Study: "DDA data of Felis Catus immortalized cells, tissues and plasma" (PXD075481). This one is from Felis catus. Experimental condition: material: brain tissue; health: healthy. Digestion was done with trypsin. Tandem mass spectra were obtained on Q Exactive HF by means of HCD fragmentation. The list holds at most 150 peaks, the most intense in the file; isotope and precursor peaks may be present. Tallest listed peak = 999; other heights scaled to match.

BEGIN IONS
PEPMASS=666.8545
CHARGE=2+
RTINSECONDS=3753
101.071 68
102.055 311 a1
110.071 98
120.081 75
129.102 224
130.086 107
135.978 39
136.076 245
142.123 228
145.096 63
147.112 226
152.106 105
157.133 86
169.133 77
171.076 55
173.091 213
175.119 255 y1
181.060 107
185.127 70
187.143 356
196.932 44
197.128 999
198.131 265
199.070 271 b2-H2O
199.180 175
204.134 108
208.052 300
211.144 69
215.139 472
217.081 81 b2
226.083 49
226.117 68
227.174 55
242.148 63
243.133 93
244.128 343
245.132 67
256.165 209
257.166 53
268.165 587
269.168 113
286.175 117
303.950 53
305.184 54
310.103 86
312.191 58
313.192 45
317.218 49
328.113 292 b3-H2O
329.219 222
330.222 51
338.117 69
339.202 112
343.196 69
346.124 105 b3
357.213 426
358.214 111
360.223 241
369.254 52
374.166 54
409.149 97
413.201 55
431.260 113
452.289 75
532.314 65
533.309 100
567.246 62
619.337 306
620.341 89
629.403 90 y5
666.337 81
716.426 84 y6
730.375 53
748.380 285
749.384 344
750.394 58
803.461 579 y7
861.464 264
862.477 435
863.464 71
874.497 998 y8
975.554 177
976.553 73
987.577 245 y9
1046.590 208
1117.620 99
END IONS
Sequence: ESEIASSLVLER (99%)
Modified residues: none | Formula: C56H97N15O22 | Precursor mass error: +0.9 ppm | Matched intensity: 22% | Backbone bonds with an ion: 7 of 11 | Taxon: Felis catus | Order not fixed by the main ion series: E1-S2, L8-E11